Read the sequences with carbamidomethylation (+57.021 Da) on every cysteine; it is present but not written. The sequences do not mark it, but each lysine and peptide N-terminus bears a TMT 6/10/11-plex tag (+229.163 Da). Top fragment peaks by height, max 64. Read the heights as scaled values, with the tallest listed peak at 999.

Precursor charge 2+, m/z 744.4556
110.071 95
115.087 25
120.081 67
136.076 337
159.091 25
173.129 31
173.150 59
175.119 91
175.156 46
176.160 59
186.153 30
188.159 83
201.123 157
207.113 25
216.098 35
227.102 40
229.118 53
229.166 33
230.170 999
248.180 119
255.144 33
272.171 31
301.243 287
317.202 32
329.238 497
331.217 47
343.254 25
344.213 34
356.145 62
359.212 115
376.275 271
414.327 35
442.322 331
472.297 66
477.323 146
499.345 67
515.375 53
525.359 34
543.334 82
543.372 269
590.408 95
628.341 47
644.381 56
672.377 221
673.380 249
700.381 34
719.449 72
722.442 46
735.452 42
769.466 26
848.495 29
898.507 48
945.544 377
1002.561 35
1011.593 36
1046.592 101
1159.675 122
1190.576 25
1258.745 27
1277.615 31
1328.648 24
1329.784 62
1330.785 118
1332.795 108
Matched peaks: internal-PE (227.102), whole tag (230.170), a1 (301.243), b1 (329.238), internal-PEE (356.145), y1 (376.275), a2 (414.327), b2 (442.322), y2 (477.323), a3 (515.375), b3-H2O (525.359), b3 (543.372), y3 (590.408), y4 (719.449), precursor-H2O(2+) (735.452), b5 (769.466), y5 (848.495), b6 (898.507), y6 (945.544), b7 (1011.593), y7 (1046.592), y8 (1159.675)
Peptide matches:
#1 VLTPEELTK (very strong)
PTMs: only the fixed ones
Mass error: -3.1 ppm
Cleavages seen: 8 of 8
Protein: Arginine--tRNA ligase, cytoplasmic (RARS1, A0A669BY94)
Taxon: Oreochromis niloticus
Observed mass: 1486.897 Da
Order not fixed by the main ion series: none

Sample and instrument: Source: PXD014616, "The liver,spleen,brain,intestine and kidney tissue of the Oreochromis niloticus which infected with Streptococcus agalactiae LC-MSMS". Organism: Oreochromis niloticus niloticus. The proteins had been digested by trypsin. For these measurements the instrument was Q Exactive and fragmentation was done by HCD.